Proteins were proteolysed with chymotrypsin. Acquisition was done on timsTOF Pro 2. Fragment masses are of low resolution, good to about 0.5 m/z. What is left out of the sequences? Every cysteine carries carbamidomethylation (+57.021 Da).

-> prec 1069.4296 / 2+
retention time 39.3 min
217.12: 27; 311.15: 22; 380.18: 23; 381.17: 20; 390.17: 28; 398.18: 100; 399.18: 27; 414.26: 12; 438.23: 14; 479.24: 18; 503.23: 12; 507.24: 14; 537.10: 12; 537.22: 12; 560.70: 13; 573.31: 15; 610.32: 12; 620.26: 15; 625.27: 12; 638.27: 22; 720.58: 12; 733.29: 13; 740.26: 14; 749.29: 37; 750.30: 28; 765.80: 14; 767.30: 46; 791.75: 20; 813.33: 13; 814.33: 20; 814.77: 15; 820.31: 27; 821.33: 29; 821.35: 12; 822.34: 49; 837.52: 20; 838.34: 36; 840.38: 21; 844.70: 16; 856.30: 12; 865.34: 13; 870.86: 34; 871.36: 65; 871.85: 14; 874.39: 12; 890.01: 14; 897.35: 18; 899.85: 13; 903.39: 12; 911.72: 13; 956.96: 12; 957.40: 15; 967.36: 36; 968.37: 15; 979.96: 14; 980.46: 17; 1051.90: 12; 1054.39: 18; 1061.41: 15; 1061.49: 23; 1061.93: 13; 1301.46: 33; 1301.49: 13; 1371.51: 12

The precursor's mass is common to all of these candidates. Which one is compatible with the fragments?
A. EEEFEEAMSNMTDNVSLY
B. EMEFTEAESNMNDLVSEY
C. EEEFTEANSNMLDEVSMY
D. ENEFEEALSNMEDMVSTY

B. How many b and y ions does each candidate match? 0 for A, 11 for B, 1 for C and 1 for D.

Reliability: very strong, 99%
Annotated peaks: 311.15 (y2+) | 380.18 (y3-H2O+) | 390.17 (b3+) | 398.18 (y3+) | 399.18 (y3+ 13C) | 479.24 (y4-H2O+) | 537.22 (b4+) | 610.32 (y5+) | 620.26 (b5-H2O+) | 638.27 (b5+) | 749.29 (b6-H2O+) | 767.30 (b6+) | 820.31 (b7-H2O+) | 822.34 (y7-NH3+) | 838.34 (b7+) | 967.36 (b8+) | 968.37 (b8+ 13C) | 1054.39 (b9+) | 1371.51 (y12+)